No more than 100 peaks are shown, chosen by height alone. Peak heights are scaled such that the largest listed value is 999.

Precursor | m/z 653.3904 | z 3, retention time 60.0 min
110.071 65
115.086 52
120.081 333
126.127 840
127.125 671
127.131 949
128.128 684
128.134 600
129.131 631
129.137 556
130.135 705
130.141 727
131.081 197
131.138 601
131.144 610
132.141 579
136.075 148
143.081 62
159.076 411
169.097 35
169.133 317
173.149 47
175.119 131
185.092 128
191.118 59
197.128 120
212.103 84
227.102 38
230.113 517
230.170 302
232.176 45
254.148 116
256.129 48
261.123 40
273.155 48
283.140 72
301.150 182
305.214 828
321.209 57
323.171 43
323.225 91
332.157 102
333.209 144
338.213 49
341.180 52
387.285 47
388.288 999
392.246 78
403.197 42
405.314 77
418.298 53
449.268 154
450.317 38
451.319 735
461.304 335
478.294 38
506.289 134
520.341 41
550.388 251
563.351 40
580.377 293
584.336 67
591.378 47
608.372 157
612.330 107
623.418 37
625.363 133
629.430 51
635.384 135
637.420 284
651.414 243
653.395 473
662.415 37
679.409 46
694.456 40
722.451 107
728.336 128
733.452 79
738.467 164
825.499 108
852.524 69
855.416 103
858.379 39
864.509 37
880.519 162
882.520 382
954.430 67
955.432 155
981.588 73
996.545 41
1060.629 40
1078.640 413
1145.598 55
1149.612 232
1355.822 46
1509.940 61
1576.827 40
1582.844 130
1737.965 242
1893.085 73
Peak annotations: {"451.319": "y1 +K(tmtpro)", "550.388": "y2 +V", "637.420": "y3 +S", "738.467": "y4 +T", "825.499": "y5 +S", "882.520": "y6 +G", "981.588": "y7 +V", "1078.640": "y8 +P", "159.076": "b2 +SA", "230.113": "b3 +A", "301.150": "b4 +A", "880.519": "b6 +FK(tmtpro)", "864.509": "y6-H2O", "1060.629": "y8-H2O", "212.103": "b3-H2O", "283.140": "b4-H2O", "273.155": "a4", "852.524": "a6", "254.148": "int(PVG)", "341.180": "int(PVGS)", "629.430": "int(K(tmtpro)PV)", "651.414": "int(AFK(tmtpro))", "722.451": "int(AAFK(tmtpro))", "120.081": "Imm-F", "305.214": "whole tag", "126.127": "reporter", "127.125": "reporter", "127.131": "reporter", "128.128": "reporter", "128.134": "reporter", "129.131": "reporter", "129.137": "reporter", "130.135": "reporter", "130.141": "reporter", "131.138": "reporter", "131.144": "reporter", "132.141": "reporter"}
Top hit: SAAAFK(tmtpro)PVGSTSVK(tmtpro)
Match confidence: very high, 99%
Mods: a TMTpro tag on K6 and a TMTpro tag on K14 | Elemental formula: C76[13C]14H150N18[15N]4O25 | Mass error: +0.0 ppm | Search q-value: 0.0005 | Protein match: PDZ and LIM domain protein 5 (Pdlim5, Q8CI51) | Taxon: Mus musculus | Order not shown by the fragments: S1-A2, F5-K6

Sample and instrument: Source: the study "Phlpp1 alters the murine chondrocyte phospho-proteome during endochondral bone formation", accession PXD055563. The sample was taken from Mus musculus. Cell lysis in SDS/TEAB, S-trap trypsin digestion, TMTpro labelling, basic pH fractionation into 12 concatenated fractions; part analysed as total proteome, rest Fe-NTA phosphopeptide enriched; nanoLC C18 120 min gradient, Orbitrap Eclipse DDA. Conditions of this sample: material: chondrocytes; extract: total protein (unenriched); fraction: 11. Digestion: trypsin.